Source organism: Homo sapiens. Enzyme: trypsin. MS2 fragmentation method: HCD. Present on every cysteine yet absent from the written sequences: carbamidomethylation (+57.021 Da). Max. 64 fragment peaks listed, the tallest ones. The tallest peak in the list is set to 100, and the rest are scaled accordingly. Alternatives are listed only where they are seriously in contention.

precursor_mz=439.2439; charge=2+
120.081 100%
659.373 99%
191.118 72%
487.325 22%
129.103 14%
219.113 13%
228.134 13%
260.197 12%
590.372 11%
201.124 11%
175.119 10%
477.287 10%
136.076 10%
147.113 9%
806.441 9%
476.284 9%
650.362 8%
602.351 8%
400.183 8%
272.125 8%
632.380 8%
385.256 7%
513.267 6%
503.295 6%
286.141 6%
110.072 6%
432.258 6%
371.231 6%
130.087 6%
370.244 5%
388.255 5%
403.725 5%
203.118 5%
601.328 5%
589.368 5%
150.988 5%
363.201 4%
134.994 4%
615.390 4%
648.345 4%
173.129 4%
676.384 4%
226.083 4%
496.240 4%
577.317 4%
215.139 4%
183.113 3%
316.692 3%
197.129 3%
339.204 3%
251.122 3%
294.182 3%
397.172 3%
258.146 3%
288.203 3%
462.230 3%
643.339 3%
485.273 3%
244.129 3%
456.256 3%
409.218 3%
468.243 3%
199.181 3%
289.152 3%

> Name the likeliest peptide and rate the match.
AFGDVQLK
ID confidence: 0.99

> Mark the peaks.
| m/z | ion |
|---|---|
| 120.081 | F immonium |
| 129.103 | y1-H2O |
| 130.087 | y1-NH3 |
| 147.113 | y1 |
| 191.118 | a2 |
| 219.113 | b2 |
| 228.134 | internal VQ |
| 260.197 | y2 |
| 272.125 | internal GDV |
| 370.244 | y3-H2O |
| 371.231 | y3-NH3 |
| 388.255 | y3 |
| 400.183 | internal GDVQ |
| 403.725 | y7 2+ |
| 487.325 | y4 |
| 602.351 | y5 |
| 659.373 | y6 |
| 806.441 | y7 |

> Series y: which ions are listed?
y1, y2, y3, y4, y5, y6 and y7.

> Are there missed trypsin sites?
No site was missed.